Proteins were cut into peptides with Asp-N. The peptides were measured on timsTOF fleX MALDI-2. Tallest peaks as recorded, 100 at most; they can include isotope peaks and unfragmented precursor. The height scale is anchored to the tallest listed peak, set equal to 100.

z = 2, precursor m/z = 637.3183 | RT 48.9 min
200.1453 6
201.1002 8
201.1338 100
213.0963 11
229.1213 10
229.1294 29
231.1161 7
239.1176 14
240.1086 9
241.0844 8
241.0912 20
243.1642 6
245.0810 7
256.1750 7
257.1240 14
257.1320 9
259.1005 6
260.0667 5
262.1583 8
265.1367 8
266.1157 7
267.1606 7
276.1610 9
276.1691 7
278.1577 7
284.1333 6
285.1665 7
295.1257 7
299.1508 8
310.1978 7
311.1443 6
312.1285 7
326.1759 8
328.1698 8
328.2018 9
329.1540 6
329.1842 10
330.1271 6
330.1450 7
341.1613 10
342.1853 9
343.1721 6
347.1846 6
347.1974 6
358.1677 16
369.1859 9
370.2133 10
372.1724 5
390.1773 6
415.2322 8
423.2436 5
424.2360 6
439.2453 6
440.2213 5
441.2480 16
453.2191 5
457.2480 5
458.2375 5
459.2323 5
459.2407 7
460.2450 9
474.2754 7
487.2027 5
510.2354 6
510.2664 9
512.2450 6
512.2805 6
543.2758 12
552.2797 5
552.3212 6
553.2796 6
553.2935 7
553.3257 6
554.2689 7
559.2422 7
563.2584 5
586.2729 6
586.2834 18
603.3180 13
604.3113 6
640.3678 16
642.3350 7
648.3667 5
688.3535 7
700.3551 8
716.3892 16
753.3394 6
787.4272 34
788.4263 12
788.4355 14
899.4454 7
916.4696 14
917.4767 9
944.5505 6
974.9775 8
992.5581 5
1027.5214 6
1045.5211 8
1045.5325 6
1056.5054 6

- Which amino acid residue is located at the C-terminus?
  E, glutamate.

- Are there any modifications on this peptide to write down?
  None to report.

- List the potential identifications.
  DLEEALQQAKE
Conf.: near certain, 99%
Alternatives: none found

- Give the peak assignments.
  y2 +KE = 276.1610 | y3 +A = 347.1974 | y5 +QQ = 603.3180 | y6 +L = 716.3892 | y7 +A = 787.4272 | y8 +E = 916.4696 | y9 +E = 1045.5211 | b2 +DL = 229.1213 | b3 +E = 358.1677 | b4 +E = 487.2027 | y3-H2O = 329.1842 | y4-H2O = 457.2480 | y5-NH3 = 586.2834 | y8-NH3 = 899.4454 | y9-H2O = 1027.5214 | y7 isotope = 788.4263 | y7 isotope = 788.4355 | y8 isotope = 917.4767

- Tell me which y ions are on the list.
  y2, y3, y5, y6, y7, y8 and y9.